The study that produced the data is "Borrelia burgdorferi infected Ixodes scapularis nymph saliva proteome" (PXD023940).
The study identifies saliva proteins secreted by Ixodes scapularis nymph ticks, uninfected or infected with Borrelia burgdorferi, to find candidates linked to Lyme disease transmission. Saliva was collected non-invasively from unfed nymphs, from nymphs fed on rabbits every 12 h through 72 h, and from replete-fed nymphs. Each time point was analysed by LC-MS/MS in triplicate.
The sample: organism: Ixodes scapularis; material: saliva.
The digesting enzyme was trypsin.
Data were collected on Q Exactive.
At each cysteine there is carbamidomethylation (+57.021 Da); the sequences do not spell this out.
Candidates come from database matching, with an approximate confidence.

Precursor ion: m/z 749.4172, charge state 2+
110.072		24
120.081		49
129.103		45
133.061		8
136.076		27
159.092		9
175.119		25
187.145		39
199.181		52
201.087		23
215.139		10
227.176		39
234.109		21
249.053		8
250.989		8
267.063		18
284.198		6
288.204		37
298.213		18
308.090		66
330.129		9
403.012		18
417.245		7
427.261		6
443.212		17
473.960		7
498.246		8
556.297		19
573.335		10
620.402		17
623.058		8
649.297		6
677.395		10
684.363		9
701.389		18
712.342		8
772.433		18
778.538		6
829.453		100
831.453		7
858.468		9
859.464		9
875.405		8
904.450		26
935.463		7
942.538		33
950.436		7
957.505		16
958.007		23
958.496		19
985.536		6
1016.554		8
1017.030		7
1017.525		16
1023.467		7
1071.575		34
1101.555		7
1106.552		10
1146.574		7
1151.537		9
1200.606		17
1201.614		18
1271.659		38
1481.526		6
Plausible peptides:
1) ILAEELGAQLGDIR: 99%
Chemical formula: C65H112N18O22
Monoisotopic mass: 1496.8199 Da
Precursor error: -0.0 ppm
Intensity explained: 40%
Backbone bonds with an ion: 10 of 13
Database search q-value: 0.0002
Assignments:
110.072		24 (?)
120.081		49 (?)
129.103		45 (?)
133.061		8 (?)
136.076		27 (?)
159.092		9 (?)
175.119		25 (y1)
187.145		39 (?)
199.181		52 (a2)
201.087		23 (?)
215.139		10 (?)
227.176		39 (b2)
234.109		21 (?)
249.053		8 (?)
250.989		8 (?)
267.063		18 (?)
284.198		6 (?)
288.204		37 (y2)
298.213		18 (b3)
308.090		66 (?)
330.129		9 (internal AEE)
403.012		18 (?)
417.245		7 (?)
427.261		6 (?)
443.212		17 (internal LAEE)
473.960		7 (?)
498.246		8 (?)
556.297		19 (b5)
573.335		10 (y5)
620.402		17 (?)
623.058		8 (?)
649.297		6 (?)
677.395		10 (?)
684.363		9 (y6-NH3)
701.389		18 (y6)
712.342		8 (?)
772.433		18 (y7)
778.538		6 (?)
829.453		100 (y8)
831.453		7 (?)
858.468		9 (?)
859.464		9 (?)
875.405		8 (?)
904.450		26 (?)
935.463		7 (?)
942.538		33 (y9)
950.436		7 (?)
957.505		16 (?)
958.007		23 (?)
958.496		19 (?)
985.536		6 (?)
1016.554		8 (?)
1017.030		7 (?)
1017.525		16 (?)
1023.467		7 (?)
1071.575		34 (y10)
1101.555		7 (?)
1106.552		10 (?)
1146.574		7 (?)
1151.537		9 (?)
1200.606		17 (?)
1201.614		18 (?)
1271.659		38 (y12)
1481.526		6 (?)